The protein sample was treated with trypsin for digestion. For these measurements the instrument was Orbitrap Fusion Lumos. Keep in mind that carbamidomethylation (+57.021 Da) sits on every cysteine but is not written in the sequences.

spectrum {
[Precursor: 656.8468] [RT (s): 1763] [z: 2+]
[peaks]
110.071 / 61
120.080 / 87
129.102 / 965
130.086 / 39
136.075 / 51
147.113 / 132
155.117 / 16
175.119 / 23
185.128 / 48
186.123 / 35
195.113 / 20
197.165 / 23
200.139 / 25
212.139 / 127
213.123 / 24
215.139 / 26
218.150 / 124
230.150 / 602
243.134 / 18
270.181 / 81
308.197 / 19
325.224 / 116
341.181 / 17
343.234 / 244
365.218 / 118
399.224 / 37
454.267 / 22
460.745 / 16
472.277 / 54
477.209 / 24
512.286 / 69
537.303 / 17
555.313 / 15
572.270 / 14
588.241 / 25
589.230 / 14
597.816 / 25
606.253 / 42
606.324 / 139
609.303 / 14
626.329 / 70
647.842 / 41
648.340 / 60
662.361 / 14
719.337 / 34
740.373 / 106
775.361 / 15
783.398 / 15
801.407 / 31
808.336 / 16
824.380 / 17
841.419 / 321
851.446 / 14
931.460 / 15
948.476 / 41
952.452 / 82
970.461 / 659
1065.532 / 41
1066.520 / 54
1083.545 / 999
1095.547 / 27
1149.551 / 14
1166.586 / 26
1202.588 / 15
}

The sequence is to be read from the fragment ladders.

The precursor appears at m/z 656.8468 with charge 2+; its neutral mass is 1311.679 Da.

y series read C-terminus first; origin at water plus a proton (19.018):
y1 147.113: +128.095 = K
y2 218.150: +71.037 = A
y3 365.218: +147.068 = F
y4 512.286: +147.068 = F
y5 626.329: +114.043 = N
y6 740.373: +114.044 = N
y7 841.419: +101.046 = T
y8 970.461: +129.042 = E
y9 1083.545: +113.084 = L/I
From: last y ion; to: whole peptide (MH+); difference: 229.14 = maybe K + T; order not shown

Reading the b ions from the N-terminus, with a proton (1.007) as the start:
b2 230.150: +229.143 = maybe K + T; order not shown
b3 343.234: +113.084 = L/I
b4 472.277: +129.043 = E
b(n) 801.407: +329.130 = a stretch of undetermined residues
b(n) 948.476: +147.069 = F
b(n) 1095.547: +147.071 = F
b(n) 1166.586: +71.039 = A
From the final b ion to the whole peptide (MH+ minus water): 128.09 = K

These steps get as far as (229.143 Da)LETNNFFAK, leaving the gaps open. Leu and Ile weigh the same, so both are written L.

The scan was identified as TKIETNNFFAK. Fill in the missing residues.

TK accounts for the 229.143 gap (calc. 229.143).
Calculated mass 1311.682 Da; observed 1311.679 Da.

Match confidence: 99%
Marked peaks:
147.113 y1
218.150 y2
365.218 y3
512.286 y4
626.329 y5
740.373 y6
841.419 y7
970.461 y8
1083.545 y9
606.324 y10^2
230.150 b2
343.234 b3
472.277 b4
801.407 b7
948.476 b8
1095.547 b9
1166.586 b10
129.102 y1-H2O
130.086 y1-NH3
200.139 y2-H2O
609.303 y5-NH3
952.452 y8-H2O
1065.532 y9-H2O
1066.520 y9-NH3
597.816 y10-NH3^2
212.139 b2-H2O
213.123 b2-NH3
325.224 b3-H2O
454.267 b4-H2O
555.313 b5-H2O
783.398 b7-H2O
931.460 b8-NH3
1149.551 b10-NH3
647.842 p-H2O^2
648.340 p-NH3^2
215.139 internal-IE-CO
243.134 internal-IE
477.209 internal-TNNF
120.080 F immonium